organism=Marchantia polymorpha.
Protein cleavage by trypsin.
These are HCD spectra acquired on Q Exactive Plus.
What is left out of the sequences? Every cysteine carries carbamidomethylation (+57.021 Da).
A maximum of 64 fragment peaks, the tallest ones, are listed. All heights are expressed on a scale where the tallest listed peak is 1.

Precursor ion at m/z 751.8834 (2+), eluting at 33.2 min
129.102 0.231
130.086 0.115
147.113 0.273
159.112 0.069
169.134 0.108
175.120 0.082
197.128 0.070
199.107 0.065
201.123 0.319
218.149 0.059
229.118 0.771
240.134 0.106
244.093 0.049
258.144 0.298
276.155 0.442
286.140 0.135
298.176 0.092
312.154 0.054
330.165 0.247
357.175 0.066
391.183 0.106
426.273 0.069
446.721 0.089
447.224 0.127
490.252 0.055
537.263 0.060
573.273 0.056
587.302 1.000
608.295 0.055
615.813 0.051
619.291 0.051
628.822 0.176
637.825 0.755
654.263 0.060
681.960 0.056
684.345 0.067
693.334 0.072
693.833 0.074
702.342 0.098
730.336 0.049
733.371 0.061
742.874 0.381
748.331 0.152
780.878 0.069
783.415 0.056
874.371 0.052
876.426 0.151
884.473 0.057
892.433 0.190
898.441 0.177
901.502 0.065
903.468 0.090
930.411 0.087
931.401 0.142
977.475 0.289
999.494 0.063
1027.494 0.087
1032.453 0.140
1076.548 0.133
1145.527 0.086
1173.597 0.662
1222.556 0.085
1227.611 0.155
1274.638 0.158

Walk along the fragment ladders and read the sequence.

The precursor has m/z 751.8834 and charge 2+, which gives a neutral mass of 1501.752 Da.

y ladder as read from the C-terminus, with water plus a proton (19.018) as the base:
y1 147.113: +128.095 = K
y2 276.155: +129.042 = E
y3 391.183: +115.028 = D
y4 490.252: +99.069 = V
y5 619.291: +129.039 = E
y6 748.331: +129.040 = E
y7 876.426: +128.095 = K
y8 977.475: +101.049 = T
y9 1076.548: +99.073 = V
y10 1173.597: +97.049 = P
y11 1274.638: +101.041 = T
Intact peptide (MH+) less the final y ion: 228.12 = a mass that would fit D + L/I, or E + V

The b series goes from the N-terminus, and its starting value is a proton (1.007):
b2 229.118: +228.111 = a mass that would fit D + L/I, or E + V, or M + P
b3 330.165: +101.047 = T
b? 884.473: +554.308 = residues not identified by this step
b? 1227.611: +343.138 = residues not identified by this step
Step from the last b ion to MH+ less water: 257.14 = a mass that would fit E + K, or R + T

The steps fix [228.111]TPVTKEEVDEK, where a mass stands for residues that they leave open.

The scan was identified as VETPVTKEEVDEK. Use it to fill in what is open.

228.111 = VE (calculated 228.111)
Calculated mass 1501.751 Da; observed 1501.752 Da.

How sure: 0.99
Peak annotations: 147.113 is y(1); 276.155 is y(2); 391.183 is y(3); 490.252 is y(4); 619.291 is y(5); 748.331 is y(6); 876.426 is y(7); 977.475 is y(8); 1076.548 is y(9); 1173.597 is y(10); 587.302 is y(10)^2; 1274.638 is y(11); 637.825 is y(11)^2; 702.342 is y(12)^2; 229.118 is b(2); 330.165 is b(3); 884.473 is b(8); 1227.611 is b(11); 129.102 is y(1)-18; 130.086 is y(1)-17; 258.144 is y(2)-18; 628.822 is y(11)-18^2; 693.334 is y(12)-18^2; 693.833 is y(12)-17^2; 312.154 is b(3)-18; 201.123 is a(2); 742.874 is parent-18^2; 169.134 is int(PV-28); 197.128 is int(PV); 199.107 is int(TP); 298.176 is int(TPV); 426.273 is int(PVTK)